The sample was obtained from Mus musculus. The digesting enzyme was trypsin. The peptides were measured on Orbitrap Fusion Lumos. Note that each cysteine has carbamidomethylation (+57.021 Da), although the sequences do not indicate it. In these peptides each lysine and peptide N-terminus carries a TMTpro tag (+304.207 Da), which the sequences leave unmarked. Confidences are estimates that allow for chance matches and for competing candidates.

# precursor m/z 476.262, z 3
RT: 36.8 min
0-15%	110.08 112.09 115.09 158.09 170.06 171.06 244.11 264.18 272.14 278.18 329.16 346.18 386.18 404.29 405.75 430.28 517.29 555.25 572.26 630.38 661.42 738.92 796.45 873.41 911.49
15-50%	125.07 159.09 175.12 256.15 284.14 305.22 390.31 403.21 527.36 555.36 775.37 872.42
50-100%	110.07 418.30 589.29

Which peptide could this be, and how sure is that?
1. LHPWWGGGGR: 99%

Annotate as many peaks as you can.
H immonium 110.07, R-NH3 immonium 112.09, y1-NH3 158.09, W immonium 159.09, y1 175.12, internal WG 244.11, internal PW-CO 256.15, y3-NH3 272.14, b2++ 278.18, internal PW 284.14, intact tag 305.22, y4-NH3 329.16, y4 346.18, y5-NH3 386.18, a1 390.31, y5 403.21, b1 418.30, a2 527.36, b2 555.36, y6-NH3 572.26, y6 589.29, y7 775.37, y8 872.42

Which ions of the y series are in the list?
y1, y4, y5, y6, y7 and y8.

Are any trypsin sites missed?
No missed cleavages.

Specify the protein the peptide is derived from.
Glutaminase kidney isoform, mitochondrial (Gls, D3Z7P3), residues 54 to 63.